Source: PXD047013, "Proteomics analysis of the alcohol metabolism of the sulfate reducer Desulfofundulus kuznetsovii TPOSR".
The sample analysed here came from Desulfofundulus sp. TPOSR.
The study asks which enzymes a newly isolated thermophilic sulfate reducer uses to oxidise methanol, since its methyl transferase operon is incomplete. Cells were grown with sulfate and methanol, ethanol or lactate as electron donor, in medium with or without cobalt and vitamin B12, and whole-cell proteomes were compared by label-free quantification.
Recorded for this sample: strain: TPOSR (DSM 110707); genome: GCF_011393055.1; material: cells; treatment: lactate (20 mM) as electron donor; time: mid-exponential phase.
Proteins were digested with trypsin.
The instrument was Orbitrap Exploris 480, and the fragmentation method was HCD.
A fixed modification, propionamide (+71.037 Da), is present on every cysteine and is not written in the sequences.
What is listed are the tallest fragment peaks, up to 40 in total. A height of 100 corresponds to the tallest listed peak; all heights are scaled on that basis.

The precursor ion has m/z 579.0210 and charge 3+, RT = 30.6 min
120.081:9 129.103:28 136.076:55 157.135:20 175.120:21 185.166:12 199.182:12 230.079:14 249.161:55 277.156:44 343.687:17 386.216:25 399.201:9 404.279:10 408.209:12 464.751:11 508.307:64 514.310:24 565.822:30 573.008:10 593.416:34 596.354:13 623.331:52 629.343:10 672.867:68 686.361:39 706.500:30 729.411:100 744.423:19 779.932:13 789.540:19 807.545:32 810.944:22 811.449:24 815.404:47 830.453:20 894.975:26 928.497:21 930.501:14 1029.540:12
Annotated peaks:
175.12 → y1 +R
386.22 → y3 +PN
514.31 → y4 +K
629.34 → y5 +D
686.36 → y6 +G
343.69 → y6++
815.40 → y7 +E
408.21 → y7++
928.50 → y8 +L
464.75 → y8++
1029.54 → y9 +T
593.42 → b5
706.50 → b6 +L
807.55 → b7 +T
404.28 → b7++
399.20 → y7-H2O++
789.54 → b7-H2O
573.01 → precursor-H2O+++
Proposed peptide: LRLPILTLEGDKPNR (90%)
Modifications: none
Molecular formula: C77H135N23O22
Monoisotopic mass: 1734.0152 Da
Precursor mass error: +14.9 ppm
Intensity explained: 35%
Bond coverage: 9 of 14
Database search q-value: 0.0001
Order taken from the database: L1-I5, P13-N14